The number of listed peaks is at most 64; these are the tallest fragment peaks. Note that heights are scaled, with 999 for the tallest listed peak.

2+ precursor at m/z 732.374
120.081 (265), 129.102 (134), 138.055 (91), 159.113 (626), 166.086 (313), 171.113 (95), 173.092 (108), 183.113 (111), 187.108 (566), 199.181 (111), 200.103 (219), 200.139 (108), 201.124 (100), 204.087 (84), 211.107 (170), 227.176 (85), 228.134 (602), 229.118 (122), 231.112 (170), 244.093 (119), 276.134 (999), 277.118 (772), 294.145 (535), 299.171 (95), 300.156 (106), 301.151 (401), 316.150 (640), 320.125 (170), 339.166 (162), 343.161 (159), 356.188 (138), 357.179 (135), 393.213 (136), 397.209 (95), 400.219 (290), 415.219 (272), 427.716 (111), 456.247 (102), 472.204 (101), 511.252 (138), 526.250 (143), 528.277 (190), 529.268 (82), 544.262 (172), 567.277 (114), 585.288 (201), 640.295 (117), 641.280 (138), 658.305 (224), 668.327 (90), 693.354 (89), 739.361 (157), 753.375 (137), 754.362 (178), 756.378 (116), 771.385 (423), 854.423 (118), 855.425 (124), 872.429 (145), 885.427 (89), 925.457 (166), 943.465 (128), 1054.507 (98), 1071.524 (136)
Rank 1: SVEVENITAQVQF
Probability: 99%
Explained intensity: 81%; Backbone bonds with an ion: 11 of 12; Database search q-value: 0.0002; Source protein: Transmembrane protein 106B (TMEM106B, Q9NUM4); Taxon: Homo sapiens; Precursor neutral mass: 1462.733 Da; Stretches of unproven order: S1-V2
Fragment annotation: {"120.08": "immonium F", "159.11": "a(2)", "166.09": "y(1)", "173.09": "TA internal", "187.11": "b(2)", "200.10": "AQ internal", "200.14": "NI-CO internal", "201.12": "VE-CO internal", "211.11": "VE-H2O internal", "228.13": "NI internal", "229.12": "VE internal", "244.09": "EN internal", "276.13": "y(2)-H2O", "277.12": "y(2)-NH3", "294.15": "y(2)", "299.17": "AQV internal", "301.15": "TAQ internal", "316.15": "b(3)", "339.17": "ENI-H2O internal", "343.16": "VEN internal", "357.18": "ENI internal", "393.21": "y(3)", "397.21": "b(4)-H2O", "400.22": "NITA internal", "415.22": "b(4)", "456.25": "VENI internal", "472.20": "EVEN internal", "526.25": "b(5)-H2O", "544.26": "b(5)", "640.30": "b(6)-H2O", "641.28": "b(6)-NH3", "658.31": "b(6)", "693.35": "y(6)", "753.38": "b(7)-H2O", "754.36": "b(7)-NH3", "771.39": "b(7)", "854.42": "b(8)-H2O", "855.43": "b(8)-H2O 13C", "872.43": "b(8)", "925.46": "b(9)-H2O", "943.47": "b(9)", "1054.51": "b(10)-NH3", "1071.52": "b(10)"}

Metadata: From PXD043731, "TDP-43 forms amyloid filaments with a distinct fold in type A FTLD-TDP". Species: Homo sapiens. Cleavage enzyme: chymotrypsin. MS2 spectra: HCD, acquired on Orbitrap Eclipse.